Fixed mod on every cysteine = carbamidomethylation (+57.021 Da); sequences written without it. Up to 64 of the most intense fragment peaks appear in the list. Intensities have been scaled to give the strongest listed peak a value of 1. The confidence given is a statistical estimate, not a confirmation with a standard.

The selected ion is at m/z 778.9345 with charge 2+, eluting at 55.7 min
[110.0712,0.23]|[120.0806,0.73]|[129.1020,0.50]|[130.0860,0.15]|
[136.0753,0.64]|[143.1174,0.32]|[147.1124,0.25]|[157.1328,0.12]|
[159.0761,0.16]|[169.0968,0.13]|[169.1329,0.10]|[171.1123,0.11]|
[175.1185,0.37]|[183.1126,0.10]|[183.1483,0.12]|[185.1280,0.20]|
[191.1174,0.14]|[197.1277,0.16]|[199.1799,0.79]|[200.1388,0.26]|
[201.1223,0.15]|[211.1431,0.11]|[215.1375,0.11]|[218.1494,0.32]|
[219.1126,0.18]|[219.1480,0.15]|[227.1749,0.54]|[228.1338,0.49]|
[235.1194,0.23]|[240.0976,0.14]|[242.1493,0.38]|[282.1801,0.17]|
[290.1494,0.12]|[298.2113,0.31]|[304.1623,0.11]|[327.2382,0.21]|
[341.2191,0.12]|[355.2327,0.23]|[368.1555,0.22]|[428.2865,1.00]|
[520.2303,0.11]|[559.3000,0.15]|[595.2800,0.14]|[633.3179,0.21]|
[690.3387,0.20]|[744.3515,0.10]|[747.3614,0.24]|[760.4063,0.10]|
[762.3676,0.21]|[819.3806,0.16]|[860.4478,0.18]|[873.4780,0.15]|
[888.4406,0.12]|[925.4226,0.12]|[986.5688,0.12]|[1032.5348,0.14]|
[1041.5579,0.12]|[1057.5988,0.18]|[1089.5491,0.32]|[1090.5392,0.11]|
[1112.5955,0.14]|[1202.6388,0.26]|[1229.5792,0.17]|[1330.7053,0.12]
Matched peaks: y1-H2O (129.1020) | y1-NH3 (130.0860) | y1 (147.1124) | a2 (157.1328) | b2 (185.1280) | y2-H2O (200.1388) | y2-NH3 (201.1223) | y2 (218.1494) | b3 (242.1493) | a4 (327.2382) | internal GILG (341.2191) | b4 (355.2327) | y7 (690.3387) | y8 (747.3614) | y9 (860.4478) | y11 (1032.5348) | y12 (1089.5491) | y13 (1202.6388)
Putative IDs:
  ALGILGTALGSQADAAK	99%
PTMs: none; Calculated monoisotopic mass: 1555.8570 Da; Share of listed intensity explained: 29%; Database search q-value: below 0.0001; Protein: Band 7 domain-containing protein (PHATRDRAFT_37859, B7G489); Protein positions: 284-300; Organism: Phaeodactylum tricornutum

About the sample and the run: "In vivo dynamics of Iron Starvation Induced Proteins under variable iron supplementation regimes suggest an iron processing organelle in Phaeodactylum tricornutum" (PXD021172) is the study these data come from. The sample was obtained from Phaeodactylum tricornutum. Experimental condition: material: cells. The digest was prepared with trypsin. The instrument used was Q Exactive Plus.